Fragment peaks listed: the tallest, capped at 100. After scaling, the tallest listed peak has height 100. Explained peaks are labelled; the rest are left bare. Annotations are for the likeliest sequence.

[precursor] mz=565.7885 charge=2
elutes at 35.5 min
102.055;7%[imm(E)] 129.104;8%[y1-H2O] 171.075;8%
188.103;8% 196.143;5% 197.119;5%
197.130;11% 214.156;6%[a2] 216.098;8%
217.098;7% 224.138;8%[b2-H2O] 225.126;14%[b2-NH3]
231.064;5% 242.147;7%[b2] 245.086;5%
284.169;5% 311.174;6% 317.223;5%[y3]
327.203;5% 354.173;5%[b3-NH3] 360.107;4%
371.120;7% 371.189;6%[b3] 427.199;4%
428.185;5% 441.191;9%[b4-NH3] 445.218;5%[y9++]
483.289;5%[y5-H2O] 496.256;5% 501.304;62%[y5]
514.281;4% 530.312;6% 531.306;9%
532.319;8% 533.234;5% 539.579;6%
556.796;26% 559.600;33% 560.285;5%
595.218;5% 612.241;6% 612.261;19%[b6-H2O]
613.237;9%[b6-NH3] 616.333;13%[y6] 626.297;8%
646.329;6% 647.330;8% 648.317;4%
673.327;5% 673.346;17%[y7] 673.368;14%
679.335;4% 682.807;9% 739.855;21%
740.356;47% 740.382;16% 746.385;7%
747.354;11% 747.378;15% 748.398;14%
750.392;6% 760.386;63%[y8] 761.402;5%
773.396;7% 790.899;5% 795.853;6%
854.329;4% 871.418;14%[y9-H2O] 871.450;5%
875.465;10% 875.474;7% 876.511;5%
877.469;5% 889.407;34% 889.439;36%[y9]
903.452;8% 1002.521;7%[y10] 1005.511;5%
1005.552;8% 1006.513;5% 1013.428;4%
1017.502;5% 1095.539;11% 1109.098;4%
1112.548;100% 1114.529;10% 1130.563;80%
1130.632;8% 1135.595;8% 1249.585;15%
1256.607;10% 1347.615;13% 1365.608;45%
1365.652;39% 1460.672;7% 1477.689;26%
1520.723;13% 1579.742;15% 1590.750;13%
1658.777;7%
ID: QLESGDPSGLK, 0.99
PTMs: none; Calculated monoisotopic mass: 1129.5615 Da; Precursor error: +0.8 ppm; Bond coverage: 7 of 10; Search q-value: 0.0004; Organism: Fasciola hepatica

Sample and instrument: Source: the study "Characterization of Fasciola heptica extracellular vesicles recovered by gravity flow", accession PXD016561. Species: Fasciola hepatica. Experimental condition: material: extracellular vesicles from excretory-secretory products; time: adult stage, 5 h culture; extract: gravity flow dialysis isolation. Protease: trypsin.